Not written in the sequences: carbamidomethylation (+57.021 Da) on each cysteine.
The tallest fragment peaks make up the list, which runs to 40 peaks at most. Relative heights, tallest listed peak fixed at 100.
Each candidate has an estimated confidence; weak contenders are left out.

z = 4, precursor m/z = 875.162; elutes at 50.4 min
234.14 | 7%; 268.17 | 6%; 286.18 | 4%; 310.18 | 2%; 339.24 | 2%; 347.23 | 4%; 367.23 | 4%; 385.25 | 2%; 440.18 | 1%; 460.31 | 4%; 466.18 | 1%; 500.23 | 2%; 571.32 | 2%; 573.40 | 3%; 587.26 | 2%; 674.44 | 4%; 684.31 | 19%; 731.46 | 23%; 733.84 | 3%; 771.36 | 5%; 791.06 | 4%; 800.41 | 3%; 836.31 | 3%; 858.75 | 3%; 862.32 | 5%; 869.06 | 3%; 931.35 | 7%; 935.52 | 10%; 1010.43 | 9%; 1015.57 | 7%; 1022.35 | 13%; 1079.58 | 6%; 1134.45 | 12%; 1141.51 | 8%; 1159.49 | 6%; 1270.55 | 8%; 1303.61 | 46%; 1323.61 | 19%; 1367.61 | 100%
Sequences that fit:
1. [Acetyl]-KEAESCDCLQGFQLTHSLGGGTGSGM[Oxidation]GTLLISK (prob. 40%)
Explained peaks:
234.14  y(2)
347.23  y(3)
385.25  int. GTLL
460.31  y(4)
500.23  b(4)
573.40  y(5)
587.26  b(5)
674.44  y(6)
731.46  y(7)
862.32  b(7)
935.52  y(9)
1015.57  y(11)-CH4SO
1022.35  b(8)
1079.58  y(11)

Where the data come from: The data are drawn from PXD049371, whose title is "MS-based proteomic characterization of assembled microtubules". Taxonomy: Bos taurus. Experimental condition: material: purified brain tubulin; treatment: none (purified tubulin). The proteins underwent trypsin digestion. Recorded on Q Exactive HF.